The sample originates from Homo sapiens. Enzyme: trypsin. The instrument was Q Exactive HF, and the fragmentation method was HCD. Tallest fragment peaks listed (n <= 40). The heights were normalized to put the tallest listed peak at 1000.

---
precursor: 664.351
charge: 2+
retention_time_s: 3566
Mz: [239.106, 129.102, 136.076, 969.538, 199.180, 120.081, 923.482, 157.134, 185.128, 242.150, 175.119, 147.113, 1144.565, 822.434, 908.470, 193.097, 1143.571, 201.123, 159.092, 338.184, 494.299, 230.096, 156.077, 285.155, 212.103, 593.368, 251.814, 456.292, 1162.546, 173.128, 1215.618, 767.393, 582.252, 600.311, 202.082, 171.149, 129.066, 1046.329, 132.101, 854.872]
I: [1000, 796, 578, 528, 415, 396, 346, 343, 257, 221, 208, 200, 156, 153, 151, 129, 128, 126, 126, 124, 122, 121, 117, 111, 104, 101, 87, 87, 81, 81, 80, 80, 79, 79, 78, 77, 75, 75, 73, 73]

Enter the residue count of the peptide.
It has 13 residues.

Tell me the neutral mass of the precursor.
A neutral mass of 1326.687 Da follows from (m/z − 1.00728) × 2.

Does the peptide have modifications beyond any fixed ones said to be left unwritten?
No, there is none to report.

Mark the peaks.
147.113 is y1 +K | 494.299 is y4 +SFI | 593.368 is y5 +V | 822.434 is y8 +GGD | 923.482 is y9 +T | 1143.571 is y11 +GY | 185.128 is b2 +LA | 242.150 is b3 +G | 129.102 is y1-H2O | 157.134 is a2 | 120.081 is imm F | 136.076 is imm Y | 1144.565 is y11 iso1

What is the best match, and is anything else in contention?
LAGYTGGDVSFIK
Confidence: high, 99%